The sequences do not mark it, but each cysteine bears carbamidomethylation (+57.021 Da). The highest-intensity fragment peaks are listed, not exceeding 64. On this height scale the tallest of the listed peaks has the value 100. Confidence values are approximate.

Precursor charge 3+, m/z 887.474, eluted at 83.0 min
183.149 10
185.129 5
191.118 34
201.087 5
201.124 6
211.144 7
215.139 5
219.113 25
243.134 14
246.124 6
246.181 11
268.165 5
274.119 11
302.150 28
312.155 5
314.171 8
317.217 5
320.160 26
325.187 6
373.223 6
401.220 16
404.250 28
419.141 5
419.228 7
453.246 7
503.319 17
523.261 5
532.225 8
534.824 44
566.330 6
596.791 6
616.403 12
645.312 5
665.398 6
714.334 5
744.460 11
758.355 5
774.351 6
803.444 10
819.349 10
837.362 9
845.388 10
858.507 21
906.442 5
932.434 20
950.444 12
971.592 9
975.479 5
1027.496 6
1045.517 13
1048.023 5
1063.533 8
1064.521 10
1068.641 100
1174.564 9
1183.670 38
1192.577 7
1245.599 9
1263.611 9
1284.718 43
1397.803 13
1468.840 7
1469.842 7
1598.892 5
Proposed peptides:
1) AFTVSSN[Deamidated]EILEALTDPLNQIVSAVK	95%
Monoisotopic mass: 2659.3956 Da; Protein's organism: Cupriavidus necator
Peak assignments:
183.149 10 int(PL-CO)
185.129 5 int(AL)
191.118 34 a2
201.087 5 int(EA)
201.124 6 int(TV)
211.144 7 int(PL)
215.139 5 int(LT)
219.113 25 b2
243.134 14 int(EI)
246.124 6 unassigned
246.181 11 y2
268.165 5 unassigned
274.119 11 unassigned
302.150 28 b3-H2O
312.155 5 unassigned
314.171 8 int(LEA)
317.217 5 y3
320.160 26 b3
325.187 6 int(PLN)
373.223 6 unassigned
401.220 16 b4-H2O
404.250 28 y4
419.141 5 int(SSN[Deamidated]E)
419.228 7 b4
453.246 7 int(PLNQ)
503.319 17 y5
523.261 5 unassigned
532.225 8 unassigned
534.824 44 y10++
566.330 6 int(PLNQI)
596.791 6 unassigned
616.403 12 y6
645.312 5 unassigned
665.398 6 int(PLNQIV)
714.334 5 unassigned
744.460 11 y7
758.355 5 unassigned
774.351 6 unassigned
803.444 10 unassigned
819.349 10 b8-H2O
837.362 9 b8
845.388 10 unassigned
858.507 21 y8
906.442 5 unassigned
932.434 20 b9-H2O
950.444 12 b9
971.592 9 y9
975.479 5 unassigned
1027.496 6 unassigned
1045.517 13 b10-H2O
1048.023 5 unassigned
1063.533 8 b10
1064.521 10 unassigned
1068.641 100 y10
1174.564 9 b11-H2O
1183.670 38 y11
1192.577 7 b11
1245.599 9 b12-H2O
1263.611 9 b12
1284.718 43 y12
1397.803 13 y13
1468.840 7 y14
1469.842 7 y14 M+1
1598.892 5 unassigned

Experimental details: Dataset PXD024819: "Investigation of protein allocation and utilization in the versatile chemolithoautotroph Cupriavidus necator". Sampled organism(s): Cupriavidus necator H16. Experimental condition: strain: H16 (DSM 428); genome: GCA_000009285.2; material: whole cells; setting: chemostat steady state; medium: minimal medium, ammonium limitation (fructose carbon source); dilution rate: 0.25 per hour. Protease: trypsin. The peptide ions were fragmented by HCD; the mass spectrometer was Q Exactive HF.